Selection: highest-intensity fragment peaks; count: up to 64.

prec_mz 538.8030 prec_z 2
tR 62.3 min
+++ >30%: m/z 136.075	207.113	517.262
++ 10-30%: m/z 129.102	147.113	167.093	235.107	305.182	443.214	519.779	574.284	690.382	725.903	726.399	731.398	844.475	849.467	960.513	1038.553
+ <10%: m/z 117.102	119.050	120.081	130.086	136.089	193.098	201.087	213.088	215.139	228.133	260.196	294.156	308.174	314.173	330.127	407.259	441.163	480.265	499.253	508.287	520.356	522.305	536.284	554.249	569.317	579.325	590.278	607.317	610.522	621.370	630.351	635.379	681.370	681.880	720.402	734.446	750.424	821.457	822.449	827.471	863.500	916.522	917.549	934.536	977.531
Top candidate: VQDVDLFIK
Probability correct: 0.99
Modifications: none; Mass error: +0.1 ppm; Share of listed intensity explained: 17%; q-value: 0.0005; Species: Rattus norvegicus; Observed mass: 1075.591 Da; Stretches of unproven order: none
Peak annotations:
ion	m/z
y7	849.467
y8-NH3	960.513
y1	147.113
y1-H2O	129.102
y8-H2O++	480.265
y5	635.379
y3	407.259
y1-NH3	130.086
y6	734.446
y8	977.531
y2	260.196
y4	520.356
b2	228.133
Imm-F	120.081

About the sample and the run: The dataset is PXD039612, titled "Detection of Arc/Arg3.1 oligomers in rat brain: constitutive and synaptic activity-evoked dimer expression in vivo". Sample species: Rattus norvegicus. Digestion: trypsin. Fragmentation: HCD; instrument: Orbitrap Exploris 480.